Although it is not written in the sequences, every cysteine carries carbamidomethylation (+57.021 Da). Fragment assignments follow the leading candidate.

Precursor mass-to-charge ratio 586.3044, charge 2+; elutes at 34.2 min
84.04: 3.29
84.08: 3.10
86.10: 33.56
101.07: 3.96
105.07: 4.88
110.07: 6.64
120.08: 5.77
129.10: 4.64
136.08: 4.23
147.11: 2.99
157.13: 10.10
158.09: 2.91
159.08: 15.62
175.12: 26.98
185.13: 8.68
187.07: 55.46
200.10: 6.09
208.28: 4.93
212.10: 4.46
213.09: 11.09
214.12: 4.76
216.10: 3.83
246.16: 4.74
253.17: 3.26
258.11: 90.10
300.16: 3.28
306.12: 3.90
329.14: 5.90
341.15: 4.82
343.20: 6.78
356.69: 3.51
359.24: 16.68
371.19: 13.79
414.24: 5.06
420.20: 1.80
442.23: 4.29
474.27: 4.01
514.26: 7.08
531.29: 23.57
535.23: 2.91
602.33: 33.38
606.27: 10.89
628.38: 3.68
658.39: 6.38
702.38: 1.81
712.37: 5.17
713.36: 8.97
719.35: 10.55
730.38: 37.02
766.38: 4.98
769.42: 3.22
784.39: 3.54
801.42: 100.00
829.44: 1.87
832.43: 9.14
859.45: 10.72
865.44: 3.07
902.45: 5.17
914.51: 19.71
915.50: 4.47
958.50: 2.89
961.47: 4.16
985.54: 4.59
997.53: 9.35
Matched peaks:
801.42: y8+
258.11: b3+
187.07: b2+
730.38: y7+
86.10: imm L/I
602.33: y6+
175.12: y1+
531.29: y5+
914.51: y9+
359.24: y3+
159.08: a2+
371.19: b4+
157.13: internal-AI-CO
713.36: y7-NH3+
185.13: internal-AI
514.26: y5-NH3+
343.20: a4+
200.10: internal-AQ
712.37: y7-H2O+
246.16: y2+
985.54: y10+
442.23: b5+
474.27: y4+
101.07: imm Q
784.39: y8-NH3+
356.69: y7-H2O++
84.04: imm Q-NH3
300.16: internal-DLA
158.09: y1-NH3+
Candidates, best first:
  DAAIAQAGDLAR 99%
Chemical formula: C48H82N16O18; Error: -4.3 ppm; Intensity explained: 75%; Backbone bonds with an ion: 10 of 11; Protein's organism: Amycolatopsis mediterranei; Observed mass: 1170.594 Da; Residues the ladder does not order: D1-A2

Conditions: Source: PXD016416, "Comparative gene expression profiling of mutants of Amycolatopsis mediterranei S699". Origin (species): Amycolatopsis mediterranei S699. The protein sample was treated with trypsin for digestion. The instrument used was Q Exactive.